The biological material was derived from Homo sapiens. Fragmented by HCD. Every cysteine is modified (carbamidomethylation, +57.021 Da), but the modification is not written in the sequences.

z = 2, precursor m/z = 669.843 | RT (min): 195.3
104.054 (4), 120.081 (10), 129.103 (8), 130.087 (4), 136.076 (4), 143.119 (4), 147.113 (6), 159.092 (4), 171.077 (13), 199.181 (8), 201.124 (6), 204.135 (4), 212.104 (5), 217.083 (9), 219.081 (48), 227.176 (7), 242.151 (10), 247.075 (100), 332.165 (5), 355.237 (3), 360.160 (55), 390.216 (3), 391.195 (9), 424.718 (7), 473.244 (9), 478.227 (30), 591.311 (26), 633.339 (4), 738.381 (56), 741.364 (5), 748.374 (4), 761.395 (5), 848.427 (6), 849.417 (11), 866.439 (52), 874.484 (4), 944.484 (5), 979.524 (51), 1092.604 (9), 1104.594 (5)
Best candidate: DMILQFISRES (99%)
Theoretical neutral mass: 1337.6649 Da; Intensity explained: 88%; Protein: Dynamin-2 (DNM2, P50570); Protein positions: 158-168; Neutral mass: 1337.671 Da
Identified fragments: 247.075 b2 | 738.381 y6 | 360.160 b3 | 866.439 y7 | 979.524 y8 | 219.081 a2 | 478.227 y4 | 591.311 y5 | 849.417 y7-17 | 120.081 imm F | 242.151 internal-LQ | 1092.604 y9 | 217.083 y2-18 | 391.195 y3 | 473.244 b4 | 199.181 internal-IL-28 | 424.718 y7-18^2 | 227.176 internal-IL | 848.427 y7-18 | 201.124 internal-IS | 332.165 a3 | 1104.594 b9 | 748.374 b6 | 104.054 imm M | 355.237 internal-ILQ